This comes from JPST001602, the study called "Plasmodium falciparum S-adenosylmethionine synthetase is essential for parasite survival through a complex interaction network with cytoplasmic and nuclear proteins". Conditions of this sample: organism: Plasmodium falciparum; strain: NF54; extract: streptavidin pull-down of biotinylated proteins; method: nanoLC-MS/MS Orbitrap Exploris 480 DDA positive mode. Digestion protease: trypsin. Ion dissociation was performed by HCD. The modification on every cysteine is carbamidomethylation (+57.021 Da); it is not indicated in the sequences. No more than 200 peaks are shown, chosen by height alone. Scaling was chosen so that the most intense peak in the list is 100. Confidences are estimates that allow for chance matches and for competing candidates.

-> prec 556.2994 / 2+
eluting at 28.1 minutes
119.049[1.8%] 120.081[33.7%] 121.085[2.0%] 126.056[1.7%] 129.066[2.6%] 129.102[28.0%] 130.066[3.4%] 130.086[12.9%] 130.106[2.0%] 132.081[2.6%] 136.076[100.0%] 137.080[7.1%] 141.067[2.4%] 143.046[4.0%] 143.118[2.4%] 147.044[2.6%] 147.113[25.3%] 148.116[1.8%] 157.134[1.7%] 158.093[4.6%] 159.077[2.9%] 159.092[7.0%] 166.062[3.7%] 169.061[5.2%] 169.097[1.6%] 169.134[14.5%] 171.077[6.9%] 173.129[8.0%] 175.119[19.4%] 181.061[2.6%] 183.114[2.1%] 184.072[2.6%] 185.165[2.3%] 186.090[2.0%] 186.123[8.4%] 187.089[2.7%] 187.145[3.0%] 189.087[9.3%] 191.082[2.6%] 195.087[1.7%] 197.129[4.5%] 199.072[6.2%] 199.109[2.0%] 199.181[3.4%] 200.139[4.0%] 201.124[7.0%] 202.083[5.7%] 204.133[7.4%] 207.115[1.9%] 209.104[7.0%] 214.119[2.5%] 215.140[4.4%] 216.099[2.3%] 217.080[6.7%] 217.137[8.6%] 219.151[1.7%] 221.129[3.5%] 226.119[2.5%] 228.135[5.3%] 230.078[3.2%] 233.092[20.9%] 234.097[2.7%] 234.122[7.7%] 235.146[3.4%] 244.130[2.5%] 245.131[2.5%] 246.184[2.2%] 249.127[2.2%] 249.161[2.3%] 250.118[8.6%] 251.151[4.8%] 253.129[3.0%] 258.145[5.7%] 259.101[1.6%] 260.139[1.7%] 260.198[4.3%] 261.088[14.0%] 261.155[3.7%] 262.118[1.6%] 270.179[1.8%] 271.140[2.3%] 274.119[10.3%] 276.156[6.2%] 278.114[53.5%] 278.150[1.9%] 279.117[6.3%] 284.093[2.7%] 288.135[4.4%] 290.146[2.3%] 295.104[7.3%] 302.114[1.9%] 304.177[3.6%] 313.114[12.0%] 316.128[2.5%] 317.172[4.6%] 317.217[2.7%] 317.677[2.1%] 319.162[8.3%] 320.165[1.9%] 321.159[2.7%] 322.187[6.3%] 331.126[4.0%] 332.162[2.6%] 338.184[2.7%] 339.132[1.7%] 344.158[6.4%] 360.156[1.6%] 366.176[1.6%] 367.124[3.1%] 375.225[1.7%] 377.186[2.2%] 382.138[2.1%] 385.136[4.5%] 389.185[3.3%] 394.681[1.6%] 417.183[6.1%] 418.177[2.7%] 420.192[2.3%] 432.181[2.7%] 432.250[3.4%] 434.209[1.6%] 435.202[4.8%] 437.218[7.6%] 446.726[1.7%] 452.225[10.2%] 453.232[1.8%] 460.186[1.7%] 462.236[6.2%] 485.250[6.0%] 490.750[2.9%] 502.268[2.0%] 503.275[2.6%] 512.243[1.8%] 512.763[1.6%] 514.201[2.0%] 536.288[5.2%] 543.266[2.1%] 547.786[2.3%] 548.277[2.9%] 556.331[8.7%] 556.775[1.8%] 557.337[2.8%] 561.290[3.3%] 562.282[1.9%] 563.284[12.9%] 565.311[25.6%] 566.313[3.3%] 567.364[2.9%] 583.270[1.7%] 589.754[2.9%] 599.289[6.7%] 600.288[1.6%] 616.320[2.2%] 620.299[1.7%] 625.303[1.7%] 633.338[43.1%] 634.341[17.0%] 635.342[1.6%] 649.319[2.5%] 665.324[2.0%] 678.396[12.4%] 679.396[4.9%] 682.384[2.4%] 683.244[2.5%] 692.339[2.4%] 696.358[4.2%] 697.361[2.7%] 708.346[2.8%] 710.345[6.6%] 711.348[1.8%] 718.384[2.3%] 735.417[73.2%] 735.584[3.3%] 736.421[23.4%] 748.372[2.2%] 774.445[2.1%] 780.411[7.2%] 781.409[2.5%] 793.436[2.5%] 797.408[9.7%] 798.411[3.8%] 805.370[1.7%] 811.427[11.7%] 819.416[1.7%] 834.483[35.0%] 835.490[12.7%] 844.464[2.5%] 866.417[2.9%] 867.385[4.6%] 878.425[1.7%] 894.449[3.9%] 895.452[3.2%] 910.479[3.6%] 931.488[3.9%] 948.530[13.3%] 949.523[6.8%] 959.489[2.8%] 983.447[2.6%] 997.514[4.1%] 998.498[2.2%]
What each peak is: 175.119 -> y1, 338.184 -> y2, 452.225 -> y3, 565.311 -> y4, 678.396 -> y5, 735.417 -> y6, 834.483 -> y7, 948.530 -> y8, 278.114 -> b2, 377.186 -> b3, 434.209 -> b4, 158.093 -> y1-NH3, 321.159 -> y2-NH3, 435.202 -> y3-NH3, 548.277 -> y4-NH3, 718.384 -> y6-NH3, 261.088 -> b2-NH3, 360.156 -> b3-NH3, 417.183 -> b4-NH3, 250.118 -> a2, 547.786 -> parent-NH3^2+, 186.123 -> int NV-CO, 200.139 -> int IN-CO, 214.119 -> int NV, 228.135 -> int IN, 270.179 -> int VGL, 271.140 -> int NVG, 136.076 -> Imm-Y, 137.080 -> Imm-Y isotope, 279.117 -> b2 isotope, 453.232 -> y3 isotope, 566.313 -> y4 isotope, 679.396 -> y5 isotope, 736.421 -> y6 isotope, 835.490 -> y7 isotope
Suggested sequence: YNVGLINYR [very high, 99%]
Chemical formula: C51H78N14O14; Precursor mass error: +1.8 ppm; Intensity explained: 39%; Bonds covered: 8 of 8; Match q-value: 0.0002; Precursor neutral mass: 1110.584 Da; Order not shown by the fragments: none
Further peaks fit a co-eluting peptide: ESNFPVFDR, 2+, precursor 555.77. Ions: 290.146 -> y2, 331.126 -> b3, 437.218 -> y3, 536.288 -> y4, 633.338 -> y5, 780.411 -> y6, 894.449 -> y7